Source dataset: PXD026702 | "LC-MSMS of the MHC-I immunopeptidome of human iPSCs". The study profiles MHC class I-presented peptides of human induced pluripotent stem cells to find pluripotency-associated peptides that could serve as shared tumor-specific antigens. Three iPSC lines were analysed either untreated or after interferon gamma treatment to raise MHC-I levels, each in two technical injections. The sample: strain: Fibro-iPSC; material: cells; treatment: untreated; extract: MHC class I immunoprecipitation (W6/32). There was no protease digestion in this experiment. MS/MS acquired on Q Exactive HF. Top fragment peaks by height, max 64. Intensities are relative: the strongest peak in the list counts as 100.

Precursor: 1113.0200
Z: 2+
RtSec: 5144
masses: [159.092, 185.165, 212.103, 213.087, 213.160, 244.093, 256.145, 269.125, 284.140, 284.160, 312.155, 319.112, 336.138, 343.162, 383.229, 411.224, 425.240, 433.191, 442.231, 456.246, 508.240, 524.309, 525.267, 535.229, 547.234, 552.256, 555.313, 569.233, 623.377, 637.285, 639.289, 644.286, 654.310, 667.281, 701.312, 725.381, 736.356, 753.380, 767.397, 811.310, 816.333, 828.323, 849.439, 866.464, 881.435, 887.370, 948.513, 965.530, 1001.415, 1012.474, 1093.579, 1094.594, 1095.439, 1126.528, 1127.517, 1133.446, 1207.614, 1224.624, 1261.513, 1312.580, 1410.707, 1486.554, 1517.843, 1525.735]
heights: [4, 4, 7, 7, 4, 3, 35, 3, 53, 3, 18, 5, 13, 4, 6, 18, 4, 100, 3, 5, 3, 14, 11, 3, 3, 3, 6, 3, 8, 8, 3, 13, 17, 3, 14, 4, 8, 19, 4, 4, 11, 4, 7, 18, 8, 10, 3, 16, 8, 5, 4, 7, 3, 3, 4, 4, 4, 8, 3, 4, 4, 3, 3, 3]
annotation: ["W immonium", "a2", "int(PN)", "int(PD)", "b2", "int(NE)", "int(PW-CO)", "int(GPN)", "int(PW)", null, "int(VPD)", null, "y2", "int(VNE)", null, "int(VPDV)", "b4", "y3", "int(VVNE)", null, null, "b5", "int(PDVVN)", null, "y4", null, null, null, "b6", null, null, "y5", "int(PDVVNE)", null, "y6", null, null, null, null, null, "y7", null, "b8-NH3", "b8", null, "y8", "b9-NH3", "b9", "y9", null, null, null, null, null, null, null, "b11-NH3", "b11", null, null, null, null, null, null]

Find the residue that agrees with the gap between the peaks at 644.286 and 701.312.
The difference is 57.026, which corresponds to glycine (G), residue mass 57.021.

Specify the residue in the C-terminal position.
Methionine (M).

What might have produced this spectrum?
LVPDVVNEVQMNADGPNPWM
Confidence: secure
Other candidates: none

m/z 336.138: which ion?
m/z: 336.138 | Ion: y2 | Description: the last 2 residues (WM), charge 1+

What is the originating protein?
U3 small nucleolar RNA-associated protein 14 homolog A (UTP14A, Q9BVJ6), residues 357 to 376.

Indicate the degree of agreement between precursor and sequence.
The calculated m/z comes out at 1113.0219, for an error of -1.7 ppm.

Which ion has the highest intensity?
m/z: 433.191 | Ion: y3 | Description: the last 3 residues (PWM), charge 1+